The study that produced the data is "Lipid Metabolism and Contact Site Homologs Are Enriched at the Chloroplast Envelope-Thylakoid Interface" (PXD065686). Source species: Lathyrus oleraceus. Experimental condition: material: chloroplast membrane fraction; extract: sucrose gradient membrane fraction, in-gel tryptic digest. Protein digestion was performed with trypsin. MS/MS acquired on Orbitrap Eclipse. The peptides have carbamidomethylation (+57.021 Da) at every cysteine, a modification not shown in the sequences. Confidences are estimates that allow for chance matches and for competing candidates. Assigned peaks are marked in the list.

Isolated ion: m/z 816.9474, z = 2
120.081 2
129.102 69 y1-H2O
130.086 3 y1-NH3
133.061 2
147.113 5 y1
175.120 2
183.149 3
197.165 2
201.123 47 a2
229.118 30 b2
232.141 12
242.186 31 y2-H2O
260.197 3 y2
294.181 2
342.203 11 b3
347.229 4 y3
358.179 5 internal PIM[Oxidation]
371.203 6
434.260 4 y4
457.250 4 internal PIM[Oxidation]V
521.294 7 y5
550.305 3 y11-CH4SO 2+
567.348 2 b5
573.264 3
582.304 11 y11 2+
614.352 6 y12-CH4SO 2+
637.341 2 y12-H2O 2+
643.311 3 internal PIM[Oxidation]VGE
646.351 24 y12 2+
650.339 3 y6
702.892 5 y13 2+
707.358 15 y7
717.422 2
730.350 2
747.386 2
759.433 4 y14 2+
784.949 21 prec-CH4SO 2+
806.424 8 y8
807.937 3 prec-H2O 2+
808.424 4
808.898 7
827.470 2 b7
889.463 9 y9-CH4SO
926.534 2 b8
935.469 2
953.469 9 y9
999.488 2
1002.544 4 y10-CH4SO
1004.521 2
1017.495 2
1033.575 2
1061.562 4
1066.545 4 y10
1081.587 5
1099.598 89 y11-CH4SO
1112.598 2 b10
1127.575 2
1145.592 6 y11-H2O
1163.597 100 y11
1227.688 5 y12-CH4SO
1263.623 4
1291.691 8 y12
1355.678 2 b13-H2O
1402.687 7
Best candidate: DILKPIM[Oxidation]VGESSSLK [high]
Modified residues: oxidation on M7
Explained intensity: 88%
Bonds covered: 14 of 14
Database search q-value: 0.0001
From protein: Protease Do-like 8 (KIW84_011892, A0A9D5BG97)
Precursor neutral mass: 1631.880 Da
Probably mixed in: RVDELFSTIPEDGR (2+, m/z 817.41): y1 (175.120) | y2 (232.141) | b3 (371.203) | y5 (573.264) | b9 (1061.562) | y11 (1263.623) | b12 (1402.687)